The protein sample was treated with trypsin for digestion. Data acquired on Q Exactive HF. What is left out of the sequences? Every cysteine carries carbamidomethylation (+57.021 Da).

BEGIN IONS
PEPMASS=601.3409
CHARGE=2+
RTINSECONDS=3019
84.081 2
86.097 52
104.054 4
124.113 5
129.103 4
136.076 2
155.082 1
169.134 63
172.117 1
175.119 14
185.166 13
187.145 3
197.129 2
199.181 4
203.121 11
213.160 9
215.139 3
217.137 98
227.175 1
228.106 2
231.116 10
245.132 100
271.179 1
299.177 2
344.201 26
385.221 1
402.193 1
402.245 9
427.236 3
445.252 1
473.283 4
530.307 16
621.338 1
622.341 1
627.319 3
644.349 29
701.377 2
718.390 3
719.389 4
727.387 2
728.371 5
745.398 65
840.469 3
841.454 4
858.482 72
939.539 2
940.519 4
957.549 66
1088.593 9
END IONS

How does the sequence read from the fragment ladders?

Precursor: m/z 601.3409; charge: 2+; neutral mass: 1200.667 Da.

y-ion ladder, read starting at the C-terminus, from H2O plus a proton (19.018):
y1 175.119: +156.101 = R
y? 402.245: +227.126 = a gap, perhaps A + R, or L/I + N, or Q + V
y? 473.283: +71.038 = A
y? 530.307: +57.024 = G
y? 644.349: +114.042 = N
y? 745.398: +101.049 = T
y? 858.482: +113.084 = L/I
y? 957.549: +99.067 = V
y? 1088.593: +131.044 = M
Taking the last y ion from MH+ leaves 113.08 = L/I

b ladder, read from the N-terminal end, beginning with a proton (1.007):
b2 245.132: +244.125 = a gap, perhaps F + P, or L/I + M
b3 344.201: +99.069 = V

Partial sequence: LMVLTNGA[gap 227.126]R. L = Leu or Ile.

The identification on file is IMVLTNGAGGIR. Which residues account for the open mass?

- GGI: calculated 227.127, observed 227.126
Calculated mass 1200.665 Da; observed 1200.667 Da.

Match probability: 99%
Fragment assignments: immonium L/I at 86.097, immonium M at 104.054, y1 at 175.119, internal VL-CO at 185.166, internal LT-CO at 187.145, internal LT-H2O at 197.129, internal MV-CO at 203.121, internal VL at 213.160, internal LT at 215.139, a2 at 217.137, internal MV at 231.116, b2 at 245.132, y2-NH3 at 271.179, b3 at 344.201, y4-NH3 at 385.221, y4 at 402.245, internal MVLT at 445.252, y5 at 473.283, y6 at 530.307, y7-NH3 at 627.319, y7 at 644.349, y8-H2O at 727.387, y8-NH3 at 728.371, y8 at 745.398, y9-H2O at 840.469, y9-NH3 at 841.454, y9 at 858.482, y10-H2O at 939.539, y10-NH3 at 940.519, y10 at 957.549, y11 at 1088.593